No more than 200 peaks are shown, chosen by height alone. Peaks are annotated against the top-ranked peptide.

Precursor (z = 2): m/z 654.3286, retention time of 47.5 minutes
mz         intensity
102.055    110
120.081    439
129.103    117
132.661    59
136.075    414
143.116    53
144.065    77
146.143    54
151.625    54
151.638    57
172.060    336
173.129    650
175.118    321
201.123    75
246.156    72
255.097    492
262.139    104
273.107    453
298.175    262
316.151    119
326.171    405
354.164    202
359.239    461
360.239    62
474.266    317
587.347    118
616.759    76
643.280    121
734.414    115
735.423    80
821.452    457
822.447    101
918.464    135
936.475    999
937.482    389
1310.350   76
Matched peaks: [(175.118, "y1"), (246.156, "y2"), (359.239, "y3"), (474.266, "y4"), (587.347, "y5"), (734.414, "y6"), (821.452, "y7"), (936.475, "y8"), (172.060, "b1"), (273.107, "b2"), (918.464, "y8-H2O"), (255.097, "b2-H2O"), (354.164, "b3-H2O"), (144.065, "a1"), (173.129, "internal-TV-CO"), (201.123, "internal-TV"), (316.151, "internal-TVD"), (102.055, "imm. E"), (120.081, "imm. F"), (360.239, "y3 13C"), (735.423, "y6 13C"), (937.482, "y8 13C")]
Best hit: [Acetyl]-ETVDSFLDLAR 0.99
Modified residues: acetylation on the N-terminus; Precursor mass error: +1.6 ppm; Cleavages seen: 10 of 10; Protein: Neutral amino acid transporter A (SLC1A4, P43007); Residues: 166-176; Neutral mass: 1306.643 Da; Order taken from the database: none

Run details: The origin of the sample is Homo sapiens. Recorded for this sample: run type: fraction series; material: post-mortem brain tissue; clinical group: dementia; fraction: ERLIC fraction 13. The proteins had been digested by trypsin. For these spectra the fragmentation method was HCD.